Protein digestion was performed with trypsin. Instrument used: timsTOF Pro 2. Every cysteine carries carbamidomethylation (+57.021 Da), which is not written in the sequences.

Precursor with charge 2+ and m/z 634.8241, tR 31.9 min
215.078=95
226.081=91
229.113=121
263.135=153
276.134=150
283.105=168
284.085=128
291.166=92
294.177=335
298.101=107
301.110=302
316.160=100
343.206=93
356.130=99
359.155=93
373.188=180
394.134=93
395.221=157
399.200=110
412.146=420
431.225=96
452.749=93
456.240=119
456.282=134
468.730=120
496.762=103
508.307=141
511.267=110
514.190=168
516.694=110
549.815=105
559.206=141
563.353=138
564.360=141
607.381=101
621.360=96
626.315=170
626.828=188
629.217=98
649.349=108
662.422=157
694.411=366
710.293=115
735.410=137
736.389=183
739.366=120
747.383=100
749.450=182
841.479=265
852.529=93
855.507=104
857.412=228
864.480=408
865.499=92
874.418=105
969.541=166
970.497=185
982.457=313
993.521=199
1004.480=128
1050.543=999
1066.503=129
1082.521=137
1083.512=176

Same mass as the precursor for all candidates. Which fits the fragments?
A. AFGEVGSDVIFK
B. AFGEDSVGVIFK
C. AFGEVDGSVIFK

AFGEDSVGVIFK, labeled B.

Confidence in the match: very strong
Fragment assignments:
y2: 294.177
y5: 563.353
y6: 662.422
y7: 749.450
y8: 864.480
y9: 993.521
y10: 1050.543
b3: 276.134
precursor-NH3++: 626.315
internal DSVG: 359.155
Further peaks fit a co-eluting peptide: QDGQFSVLFTK (2+), giving b3 301.110, y4 508.307, y5 607.381, y6 694.411, y7 841.479, y8 969.541